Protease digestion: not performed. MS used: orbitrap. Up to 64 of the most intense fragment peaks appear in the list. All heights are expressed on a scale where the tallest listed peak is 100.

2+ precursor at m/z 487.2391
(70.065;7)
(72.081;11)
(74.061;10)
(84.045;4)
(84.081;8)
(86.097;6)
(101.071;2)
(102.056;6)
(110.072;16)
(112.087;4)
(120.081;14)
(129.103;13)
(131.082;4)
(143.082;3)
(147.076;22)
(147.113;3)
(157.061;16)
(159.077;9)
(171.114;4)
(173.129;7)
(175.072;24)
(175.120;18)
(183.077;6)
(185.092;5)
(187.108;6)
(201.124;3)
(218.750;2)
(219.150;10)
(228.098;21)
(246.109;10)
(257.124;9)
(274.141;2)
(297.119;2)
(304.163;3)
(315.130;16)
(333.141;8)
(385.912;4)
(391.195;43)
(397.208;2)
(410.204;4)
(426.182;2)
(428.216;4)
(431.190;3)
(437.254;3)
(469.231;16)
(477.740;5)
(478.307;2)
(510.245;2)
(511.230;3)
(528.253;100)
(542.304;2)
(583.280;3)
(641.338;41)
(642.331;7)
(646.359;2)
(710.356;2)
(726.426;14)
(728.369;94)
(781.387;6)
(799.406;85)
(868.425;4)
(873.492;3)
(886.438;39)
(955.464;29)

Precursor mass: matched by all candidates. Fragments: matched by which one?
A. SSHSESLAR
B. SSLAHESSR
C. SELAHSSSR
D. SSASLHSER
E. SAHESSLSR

D
The b and y ions that match come to 4 for A, 4 for B, 2 for C, 12 for D and 3 for E.

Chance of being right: 0.99
Explained peaks: 84.045 -> imm(E-H2O), 86.097 -> imm(L/I), 102.056 -> imm(E), 110.072 -> imm(H), 112.087 -> imm(R-NH3), 131.082 -> int. SA-CO, 147.076 -> a2, 157.061 -> b2-H2O, 159.077 -> int. SA, 173.129 -> int. SL-CO, 175.072 -> b2, 175.120 -> y1, 201.124 -> int. SL, 228.098 -> b3-H2O, 246.109 -> b3, 304.163 -> y2, 315.130 -> b4-H2O, 333.141 -> b4, 391.195 -> y3, 428.216 -> b5-H2O, 510.245 -> y4-H2O, 511.230 -> y4-NH3, 528.253 -> y4, 583.280 -> b6, 641.338 -> y5, 710.356 -> y6-H2O, 728.369 -> y6, 799.406 -> y7, 868.425 -> y8-H2O, 886.438 -> y8